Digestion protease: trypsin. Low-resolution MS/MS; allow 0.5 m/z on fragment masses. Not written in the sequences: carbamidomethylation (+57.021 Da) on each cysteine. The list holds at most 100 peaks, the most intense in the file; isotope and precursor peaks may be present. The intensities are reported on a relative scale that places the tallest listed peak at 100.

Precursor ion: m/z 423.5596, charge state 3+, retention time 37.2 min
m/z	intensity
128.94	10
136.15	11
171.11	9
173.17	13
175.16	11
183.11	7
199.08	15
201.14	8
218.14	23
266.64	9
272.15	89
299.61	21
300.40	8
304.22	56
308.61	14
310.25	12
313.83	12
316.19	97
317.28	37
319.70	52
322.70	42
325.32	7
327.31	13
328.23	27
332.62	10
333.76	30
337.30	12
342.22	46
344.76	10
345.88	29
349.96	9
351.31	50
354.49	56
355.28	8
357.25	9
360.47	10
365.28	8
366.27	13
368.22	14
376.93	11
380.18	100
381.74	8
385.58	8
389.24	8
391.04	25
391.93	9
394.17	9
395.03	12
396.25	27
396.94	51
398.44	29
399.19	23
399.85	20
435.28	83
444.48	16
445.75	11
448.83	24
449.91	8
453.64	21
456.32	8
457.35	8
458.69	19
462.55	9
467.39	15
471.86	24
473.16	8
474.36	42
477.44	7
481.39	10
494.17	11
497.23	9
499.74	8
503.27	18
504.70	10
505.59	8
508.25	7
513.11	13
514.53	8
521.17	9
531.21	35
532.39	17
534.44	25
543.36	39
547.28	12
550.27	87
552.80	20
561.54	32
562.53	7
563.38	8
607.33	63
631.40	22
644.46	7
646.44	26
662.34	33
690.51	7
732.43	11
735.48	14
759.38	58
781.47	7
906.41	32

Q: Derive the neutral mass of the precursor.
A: Multiplying (m/z − 1.00728) by 3 gives a neutral mass of 1267.657 Da.

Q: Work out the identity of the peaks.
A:
- y2, 272.15
- y4, 550.27
- y3, 435.28
- y5, 607.33
- y6^2, 354.49
- y5^2, 304.22
- b4, 474.36
- b6, 662.34
- y7^2, 398.44
- y8^2, 471.86
- b3, 327.31
- b3-17, 310.25
- Imm-Y, 136.15
- y1, 175.16
- b7^2, 360.47
- b4-17, 457.35
- b4-18, 456.32
- b9^2, 499.74
- b6-18, 644.46

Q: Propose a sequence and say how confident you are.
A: KVVFSTGS(+27.99)YPR
Conf.: 0.90

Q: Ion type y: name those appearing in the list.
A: y1, y2, y3, y4, y5, y6, y7 and y8.

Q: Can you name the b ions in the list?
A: b3, b4, b6, b7 and b9.